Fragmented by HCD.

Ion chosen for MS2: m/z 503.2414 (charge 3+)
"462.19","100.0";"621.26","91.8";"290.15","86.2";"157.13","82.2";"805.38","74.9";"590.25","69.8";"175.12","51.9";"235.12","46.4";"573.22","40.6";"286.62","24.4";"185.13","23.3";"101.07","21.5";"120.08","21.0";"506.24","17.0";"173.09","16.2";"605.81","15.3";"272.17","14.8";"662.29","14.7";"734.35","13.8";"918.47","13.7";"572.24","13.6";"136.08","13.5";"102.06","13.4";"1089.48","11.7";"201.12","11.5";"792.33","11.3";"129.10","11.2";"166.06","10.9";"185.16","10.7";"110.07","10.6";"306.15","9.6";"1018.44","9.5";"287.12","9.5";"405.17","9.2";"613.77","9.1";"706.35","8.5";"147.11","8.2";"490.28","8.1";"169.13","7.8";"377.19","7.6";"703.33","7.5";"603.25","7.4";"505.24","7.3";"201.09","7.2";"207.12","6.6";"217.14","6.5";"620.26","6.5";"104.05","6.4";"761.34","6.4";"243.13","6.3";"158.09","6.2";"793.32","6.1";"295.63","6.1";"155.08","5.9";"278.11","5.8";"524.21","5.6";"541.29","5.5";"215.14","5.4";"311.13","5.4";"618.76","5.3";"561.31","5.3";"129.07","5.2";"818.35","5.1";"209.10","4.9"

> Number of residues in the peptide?
Residues: 14.

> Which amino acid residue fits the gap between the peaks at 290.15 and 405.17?
The gap equals 115.02 and corresponds to aspartate (D), which has a residue mass of 115.03.

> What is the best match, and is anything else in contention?
AIPHAAEDIQGDDR
Match probability: 0.99
Competing matches: none close

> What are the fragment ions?
m/z 101.07: imm Q
m/z 102.06: imm E
m/z 110.07: imm H
m/z 157.13: a2
m/z 158.09: y1-NH3
m/z 173.09: internal AE-CO
m/z 175.12: y1
m/z 185.13: b2
m/z 201.09: internal AE
m/z 207.12: internal PH-CO
m/z 209.10: internal HA
m/z 235.12: internal PH
m/z 286.62: y5-H2O++
m/z 287.12: y5-NH3++
m/z 290.15: y2
m/z 295.63: y5++
m/z 306.15: internal PHA
m/z 377.19: internal PHAA
m/z 405.17: y3
m/z 462.19: y4
m/z 490.28: b5
m/z 506.24: internal PHAAE
m/z 561.31: b6
m/z 572.24: y5-H2O
m/z 573.22: y5-NH3
m/z 590.25: y5
m/z 613.77: y11++
m/z 621.26: internal PHAAED
m/z 662.29: y12++
m/z 703.33: y6
m/z 805.38: b8
m/z 918.47: b9
m/z 1018.44: y9
m/z 1089.48: y10

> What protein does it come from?
Platelet-activating factor acetylhydrolase IB subunit alpha2 (PAFAH1B2, P68402), residues 10 to 23.